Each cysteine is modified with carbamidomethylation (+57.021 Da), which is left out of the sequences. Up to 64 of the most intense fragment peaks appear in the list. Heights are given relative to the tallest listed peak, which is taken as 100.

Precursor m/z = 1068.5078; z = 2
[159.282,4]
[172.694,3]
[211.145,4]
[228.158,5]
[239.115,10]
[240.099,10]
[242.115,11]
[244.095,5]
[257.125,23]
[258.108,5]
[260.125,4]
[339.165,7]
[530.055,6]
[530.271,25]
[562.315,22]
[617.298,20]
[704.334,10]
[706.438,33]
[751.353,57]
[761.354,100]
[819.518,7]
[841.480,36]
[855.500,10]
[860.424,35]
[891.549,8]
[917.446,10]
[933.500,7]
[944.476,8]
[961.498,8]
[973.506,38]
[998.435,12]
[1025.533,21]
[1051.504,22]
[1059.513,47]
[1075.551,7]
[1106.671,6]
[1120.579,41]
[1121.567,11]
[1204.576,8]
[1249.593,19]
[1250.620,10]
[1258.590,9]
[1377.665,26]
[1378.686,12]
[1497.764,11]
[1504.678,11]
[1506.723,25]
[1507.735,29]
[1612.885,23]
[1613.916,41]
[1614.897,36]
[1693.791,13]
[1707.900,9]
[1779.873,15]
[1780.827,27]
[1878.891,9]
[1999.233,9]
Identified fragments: 530.271 = y6, 617.298 = y7, 704.334 = y8, 761.354 = y9, 860.424 = y10, 973.506 = y11, 1120.579 = y12, 1377.665 = y14, 1506.723 = y15, 1878.891 = y18, 257.125 = b2, 239.115 = b2-18, 240.099 = b2-17, 339.165 = b3-17, 998.435 = b8-17, 1258.590 = b10-17, 1059.513 = parent-17^2, 242.115 = internal SPG, 258.108 = internal EQ, 1507.735 = y15 M+1
First choice: QQVSWEQEFLVGSSPGGSGR via the M+1 peak
Reliability: 65%
Other contenders: Q[Deamidated]QVSWEQEFLVGSSPGGSGR (15%); QQ[Deamidated]VSWEQEFLVGSSPGGSGR (5%)
From protein: Spindlin interactor and repressor of chromatin-binding protein (SPINDOC, Q9BUA3); Measured neutral mass: 2135.001 Da (M+1 peak)

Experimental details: The sample was prepared from Homo sapiens. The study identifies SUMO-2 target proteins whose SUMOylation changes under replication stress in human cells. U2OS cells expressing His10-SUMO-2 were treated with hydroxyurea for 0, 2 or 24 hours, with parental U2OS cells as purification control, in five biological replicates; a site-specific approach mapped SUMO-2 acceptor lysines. The peptides result from digestion with trypsin. Fragmentation | HCD.